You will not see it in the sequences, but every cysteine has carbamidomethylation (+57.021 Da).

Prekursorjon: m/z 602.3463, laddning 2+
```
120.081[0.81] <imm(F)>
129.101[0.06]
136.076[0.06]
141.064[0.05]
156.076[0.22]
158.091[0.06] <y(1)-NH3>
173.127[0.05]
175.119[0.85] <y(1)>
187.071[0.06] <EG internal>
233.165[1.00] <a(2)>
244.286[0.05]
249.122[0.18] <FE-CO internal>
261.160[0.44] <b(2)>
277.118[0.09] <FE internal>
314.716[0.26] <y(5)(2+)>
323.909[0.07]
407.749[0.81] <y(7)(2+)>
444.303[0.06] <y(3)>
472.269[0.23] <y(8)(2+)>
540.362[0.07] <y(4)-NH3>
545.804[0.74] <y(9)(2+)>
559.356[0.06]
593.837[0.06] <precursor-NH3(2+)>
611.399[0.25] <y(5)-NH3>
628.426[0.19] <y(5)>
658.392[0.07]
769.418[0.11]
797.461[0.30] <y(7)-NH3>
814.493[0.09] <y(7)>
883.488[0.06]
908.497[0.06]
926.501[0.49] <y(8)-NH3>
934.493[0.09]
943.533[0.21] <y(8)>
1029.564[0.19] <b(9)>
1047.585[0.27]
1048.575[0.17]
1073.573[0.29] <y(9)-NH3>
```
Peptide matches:
- IFEGEALLRR (near certain)
Modifications: none; Precursor error: +0.7 ppm; Intensity explained: 84%; Bonds covered: 6 of 9; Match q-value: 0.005

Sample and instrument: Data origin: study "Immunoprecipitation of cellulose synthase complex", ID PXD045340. The sample was obtained from Arabidopsis thaliana. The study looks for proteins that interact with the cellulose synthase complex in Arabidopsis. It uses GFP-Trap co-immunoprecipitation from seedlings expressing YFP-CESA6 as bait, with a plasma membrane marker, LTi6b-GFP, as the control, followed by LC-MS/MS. Experimental condition: material: seedlings; genotype: expressing LTi6b-GFP; treatment: control bait LTi6b-GFP; time: 10 days old; extract: GFP-Trap immunoprecipitation, on-bead trypsin digest. The protease here was trypsin. Spectra were recorded on Q Exactive using HCD fragmentation.